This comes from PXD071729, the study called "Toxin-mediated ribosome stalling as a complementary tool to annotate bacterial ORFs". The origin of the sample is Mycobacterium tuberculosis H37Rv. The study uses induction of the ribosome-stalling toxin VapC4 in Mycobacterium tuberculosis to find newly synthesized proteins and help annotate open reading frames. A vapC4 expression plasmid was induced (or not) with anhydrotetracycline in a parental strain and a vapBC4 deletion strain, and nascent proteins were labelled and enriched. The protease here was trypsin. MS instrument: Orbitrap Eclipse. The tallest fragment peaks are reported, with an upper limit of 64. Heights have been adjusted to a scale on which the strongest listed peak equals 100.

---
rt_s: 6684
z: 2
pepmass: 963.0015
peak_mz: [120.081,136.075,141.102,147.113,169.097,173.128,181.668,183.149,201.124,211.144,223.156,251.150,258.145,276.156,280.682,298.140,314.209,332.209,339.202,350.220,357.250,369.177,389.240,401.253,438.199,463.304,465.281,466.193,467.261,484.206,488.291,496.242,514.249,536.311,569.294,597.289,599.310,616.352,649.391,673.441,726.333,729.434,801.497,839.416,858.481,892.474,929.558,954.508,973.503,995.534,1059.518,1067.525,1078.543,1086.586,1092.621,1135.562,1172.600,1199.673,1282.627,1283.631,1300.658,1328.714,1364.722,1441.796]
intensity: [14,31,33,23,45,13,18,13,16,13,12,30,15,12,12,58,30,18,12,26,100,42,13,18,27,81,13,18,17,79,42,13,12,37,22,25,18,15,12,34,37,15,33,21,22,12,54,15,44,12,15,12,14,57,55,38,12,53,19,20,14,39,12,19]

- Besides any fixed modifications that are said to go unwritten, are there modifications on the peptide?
  None.

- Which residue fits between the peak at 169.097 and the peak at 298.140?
  The gap comes to 129.043. The residue that fits is glutamate (E), residue mass 129.043.

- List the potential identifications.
  PAEADLELLDELQMPLK
How sure: 0.99

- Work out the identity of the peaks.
  - 141.102: a(2)
- 147.113: y(1)
- 169.097: b(2)
- 183.149: internal PL-CO
- 211.144: internal PL
- 298.140: b(3)
- 357.250: y(3)
- 369.177: b(4)
- 466.193: b(5)-H2O
- 484.206: b(5)
- 488.291: y(4)
- 569.294: a(6)
- 597.289: b(6)
- 616.352: y(5)
- 726.333: b(7)
- 729.434: y(6)
- 839.416: b(8)
- 858.481: y(7)
- 973.503: y(8)
- 1067.525: b(10)
- 1086.586: y(9)
- 1199.673: y(10)
- 1328.714: y(11)
- 1441.796: y(12)

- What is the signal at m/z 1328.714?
  The peak at m/z 1328.714 is assigned to y(11), which represents the last 11 residues (ELLDELQMPLK), charge 1+.